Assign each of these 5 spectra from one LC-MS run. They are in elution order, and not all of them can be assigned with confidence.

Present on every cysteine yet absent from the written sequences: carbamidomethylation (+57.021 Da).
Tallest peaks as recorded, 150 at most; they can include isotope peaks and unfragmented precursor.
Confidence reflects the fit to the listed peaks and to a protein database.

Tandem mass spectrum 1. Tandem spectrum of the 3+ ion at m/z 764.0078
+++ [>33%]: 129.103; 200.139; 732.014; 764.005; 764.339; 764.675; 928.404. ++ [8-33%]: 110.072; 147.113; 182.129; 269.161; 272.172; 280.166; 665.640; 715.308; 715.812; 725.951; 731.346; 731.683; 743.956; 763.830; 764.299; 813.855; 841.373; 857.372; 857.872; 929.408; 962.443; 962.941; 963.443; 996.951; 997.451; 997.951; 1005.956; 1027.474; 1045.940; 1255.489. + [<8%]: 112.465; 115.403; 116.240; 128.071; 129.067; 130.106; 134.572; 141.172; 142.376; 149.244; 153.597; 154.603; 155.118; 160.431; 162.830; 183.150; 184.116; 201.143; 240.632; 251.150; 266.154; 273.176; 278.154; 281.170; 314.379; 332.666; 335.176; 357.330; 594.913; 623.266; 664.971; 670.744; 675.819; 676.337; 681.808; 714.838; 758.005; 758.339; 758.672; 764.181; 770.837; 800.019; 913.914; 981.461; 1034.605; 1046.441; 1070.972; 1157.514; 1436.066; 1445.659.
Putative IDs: {"AKS[+79.9663]PISSGSSGSHVSGTSSSSGMK": 0.90}
Precursor mass error: +3.1 ppm
Matched peaks: 147.113 y1 +K, 278.154 y2 +M, 335.176 y3 +G, 841.373 y9, 928.404 y10 +S, 1027.474 y11 +V, 813.855 y18^2+, 857.372 y19^2+ +S, 913.914 y20^2+ +I, 962.443 y21^2+ +P, 1045.940 y22^2+ +S[+79.9663], 200.139 b2 +AK, 681.808 b14^2+, 129.103 y1-H2O, 996.951 y22-H3PO4^2+, 182.129 b2-H2O, 269.161 b3-H3PO4, 623.266 b13-H2O^2+, 676.337 b15-H3PO4^2+, 731.346 precursor-H3PO4^3+, 758.005 precursor-H2O^3+, 764.005 precursor^3+, 110.072 immonium H, 130.106 y1-H2O 13C, 201.143 b2 13C, 731.683 precursor-H3PO4^3+ 13C, 732.014 precursor-H3PO4^3+ 13C2, 758.339 precursor-H2O^3+ 13C, 758.672 precursor-H2O^3+ 13C2, 764.339 precursor^3+ 13C, 764.675 precursor^3+ 13C2, 857.872 y19^2+ 13C, 929.408 y10 13C, 962.941 y21^2+ 13C, 963.443 y21^2+ 13C2, 997.451 y22-H3PO4^2+ 13C, 997.951 y22-H3PO4^2+ 13C2, 1046.441 y22^2+ 13C

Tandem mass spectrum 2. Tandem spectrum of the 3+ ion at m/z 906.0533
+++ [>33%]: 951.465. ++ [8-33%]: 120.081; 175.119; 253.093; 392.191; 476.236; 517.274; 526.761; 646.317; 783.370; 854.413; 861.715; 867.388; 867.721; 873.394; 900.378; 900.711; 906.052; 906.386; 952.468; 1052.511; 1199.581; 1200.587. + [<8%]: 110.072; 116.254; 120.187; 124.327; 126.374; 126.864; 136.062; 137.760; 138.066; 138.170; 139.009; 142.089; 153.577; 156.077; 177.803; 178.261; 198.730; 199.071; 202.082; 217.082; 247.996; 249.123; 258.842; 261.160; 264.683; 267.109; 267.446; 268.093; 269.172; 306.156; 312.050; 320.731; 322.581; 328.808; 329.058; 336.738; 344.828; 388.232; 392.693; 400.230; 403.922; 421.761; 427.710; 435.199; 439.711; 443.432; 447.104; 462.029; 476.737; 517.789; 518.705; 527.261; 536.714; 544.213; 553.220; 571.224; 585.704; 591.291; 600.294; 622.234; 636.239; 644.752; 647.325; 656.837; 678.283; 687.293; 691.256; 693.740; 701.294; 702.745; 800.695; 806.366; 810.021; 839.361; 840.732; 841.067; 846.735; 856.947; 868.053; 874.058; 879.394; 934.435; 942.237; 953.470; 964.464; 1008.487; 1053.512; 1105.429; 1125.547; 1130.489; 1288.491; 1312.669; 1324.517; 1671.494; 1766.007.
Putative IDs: {"NSS[+79.9663]PRS[+79.9663]PTNSSEIFTPAHEENVR": 0.95}
Precursor mass error: +2.0 ppm
Matched peaks: 175.119 y1 +R, 388.232 y3 +NV, 517.274 y4 +E, 646.317 y5 +E, 783.370 y6 +H, 392.191 y6^2+, 854.413 y7 +A, 427.710 y7^2+, 951.465 y8 +P, 476.236 y8^2+, 1052.511 y9 +T, 526.761 y9^2+, 1199.581 y10 +F, 600.294 y10^2+, 1312.669 y11 +I, 656.837 y11^2+, 964.464 y17^2+, 202.082 b2 +NS, 622.234 b5 +S[+79.9663]PR, 702.745 b12^2+, 934.435 y8-NH3, 591.291 y10-H2O^2+, 1125.547 y20-H3PO4^2+, 691.256 b6-H3PO4, 585.704 b10-H2O^2+, 693.740 b12-H2O^2+, 873.394 precursor-H3PO4^3+, 900.378 precursor-NH3^3+, 906.052 precursor^3+, 199.071 int SE-H2O, 217.082 int SE, 249.123 int FT, 261.160 int IF, 267.109 int HE, 306.156 int PAH, 435.199 int PAHE, 678.283 int PAHEEN, 110.072 immonium H, 120.081 immonium F, 392.693 y6^2+ 13C, 476.737 y8^2+ 13C, 527.261 y9^2+ 13C, 647.325 y5 13C, 900.711 precursor-NH3^3+ 13C, 906.386 precursor^3+ 13C, 952.468 y8 13C, 953.470 y8 13C2, 1053.512 y9 13C, 1200.587 y10 13C

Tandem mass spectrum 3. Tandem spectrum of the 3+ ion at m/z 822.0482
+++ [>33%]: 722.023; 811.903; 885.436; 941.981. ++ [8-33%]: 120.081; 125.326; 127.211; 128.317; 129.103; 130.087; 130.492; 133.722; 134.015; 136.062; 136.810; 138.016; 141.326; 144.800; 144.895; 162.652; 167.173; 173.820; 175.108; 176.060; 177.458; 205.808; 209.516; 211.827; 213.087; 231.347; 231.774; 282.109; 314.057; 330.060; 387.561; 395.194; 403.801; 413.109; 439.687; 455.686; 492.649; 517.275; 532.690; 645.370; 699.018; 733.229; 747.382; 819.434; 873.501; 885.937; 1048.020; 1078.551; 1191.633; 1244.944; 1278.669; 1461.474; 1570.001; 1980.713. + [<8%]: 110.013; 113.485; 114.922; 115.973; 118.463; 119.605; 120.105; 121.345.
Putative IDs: {"TTS[+79.9663]PDLFESQSLTSASSKPSSAR": 0.60, "T[+79.9663]TSPDLFESQSLTSASSKPSSAR": 0.25, "TT[+79.9663]SPDLFESQSLTSASSKPSSAR": 0.10}
The fragments leave the site open.
Matched peaks for the leading candidate: 517.275 y5, 645.370 y6 +K, 819.434 y8 +SS, 1078.551 y11 +TSA, 1191.633 y12 +L, 1278.669 y13 +S, 747.382 y15^2+ +SQ, 811.903 y16^2+ +E, 885.436 y17^2+ +F, 941.981 y18^2+ +L, 1048.020 y20^2+ +PD, 699.018 y20^3+, 175.108 a2, 120.081 immonium F, 885.937 y17^2+ 13C

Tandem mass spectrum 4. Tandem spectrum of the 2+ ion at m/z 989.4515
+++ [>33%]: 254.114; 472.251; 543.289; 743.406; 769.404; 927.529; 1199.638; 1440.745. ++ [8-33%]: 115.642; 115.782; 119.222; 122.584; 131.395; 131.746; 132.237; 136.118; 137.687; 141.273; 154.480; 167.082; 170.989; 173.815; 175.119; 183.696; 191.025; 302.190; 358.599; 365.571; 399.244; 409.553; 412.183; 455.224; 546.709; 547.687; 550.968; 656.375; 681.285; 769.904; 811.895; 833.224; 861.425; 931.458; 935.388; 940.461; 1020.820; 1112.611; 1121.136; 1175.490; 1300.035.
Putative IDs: {"SADS[+79.9663]PPGSSGQALSLAPAER": 0.90, "S[+79.9663]ADSPPGSSGQALSLAPAER": 0.10}
The fragments leave the site open.
Precursor mass error: +2.2 ppm
Matched peaks for the leading candidate: 175.119 y1 +R, 472.251 y4 +PAE, 543.289 y5 +A, 656.375 y6 +L, 743.406 y7 +S, 927.529 y9 +AL, 1112.611 y11 +GQ, 1199.638 y12 +S, 1440.745 y15 +PGS, 769.404 y16^2+ +P, 455.224 y4-NH3, 861.425 y18-H3PO4^2+, 681.285 b8-H3PO4, 940.461 precursor-H3PO4^2+, 769.904 y16^2+ 13C

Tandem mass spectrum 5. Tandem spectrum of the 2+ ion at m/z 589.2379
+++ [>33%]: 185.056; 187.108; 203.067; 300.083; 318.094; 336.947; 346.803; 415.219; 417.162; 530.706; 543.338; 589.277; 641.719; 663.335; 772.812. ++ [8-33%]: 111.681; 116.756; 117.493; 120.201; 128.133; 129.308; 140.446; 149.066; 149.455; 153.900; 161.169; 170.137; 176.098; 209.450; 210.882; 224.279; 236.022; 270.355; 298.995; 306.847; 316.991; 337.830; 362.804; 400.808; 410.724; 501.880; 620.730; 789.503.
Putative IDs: {"DSDVFTDLS[+79.9663]V": 0.95}
Precursor mass error: +2.1 ppm
Matched peaks: 203.067 b2 +DS, 318.094 b3 +D, 417.162 b4 +V, 187.108 y2-H3PO4, 415.219 y4-H3PO4, 663.335 y6-H3PO4, 185.056 b2-H2O, 300.083 b3-H2O

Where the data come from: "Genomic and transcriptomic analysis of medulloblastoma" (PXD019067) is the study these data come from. Origin (species): Mus musculus. The study asks how loss of the nuclear-envelope phosphatase CTDNEP1 drives MYC-amplified medulloblastoma. Label-free phosphoproteomics compared primary cerebellar neural progenitor cells from Ctdnep1 conditional knockout mice with control mice to find candidate CTDNEP1 substrates. Digestion protease: trypsin. MS instrument: LTQ Orbitrap Elite.